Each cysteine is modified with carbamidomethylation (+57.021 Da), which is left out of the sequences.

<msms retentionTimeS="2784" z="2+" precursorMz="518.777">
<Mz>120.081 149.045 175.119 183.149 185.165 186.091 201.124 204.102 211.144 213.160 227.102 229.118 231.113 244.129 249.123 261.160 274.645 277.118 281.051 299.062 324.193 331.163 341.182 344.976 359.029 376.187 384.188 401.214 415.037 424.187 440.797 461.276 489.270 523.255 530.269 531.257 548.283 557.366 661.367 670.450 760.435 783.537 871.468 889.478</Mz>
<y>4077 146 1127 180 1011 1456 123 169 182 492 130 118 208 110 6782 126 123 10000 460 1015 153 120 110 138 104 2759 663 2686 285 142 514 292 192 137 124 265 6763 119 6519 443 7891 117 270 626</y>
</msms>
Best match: FEVIFPER
Posterior probability: 0.99
Runners-up: none
Modifications: none; Intensity explained: 89%; Protein match: DnaJ homolog subfamily B member 1 (DNAJB1, P25685); Protein's organism: Homo sapiens; Measured neutral mass: 1035.539 Da; Residues whose order the peaks leave open: P6-E7
Peak identities: 175.119 [y1]; 401.214 [y3]; 548.283 [y4]; 274.645 [y4^2+]; 661.367 [y5]; 760.435 [y6]; 889.478 [y7]; 277.118 [b2]; 376.187 [b3]; 489.270 [b4]; 384.188 [y3-NH3]; 530.269 [y4-H2O]; 531.257 [y4-NH3]; 871.468 [y7-H2O]; 249.123 [a2]; 461.276 [a4]; 185.165 [int. VI-CO]; 201.124 [int. EV-CO]; 213.160 [int. VI]; 227.102 [int. PE]; 229.118 [int. EV]; 261.160 [int. IF]; 120.081 [immonium F]

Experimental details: The material is from Homo sapiens. Method used for fragmentation: HCD.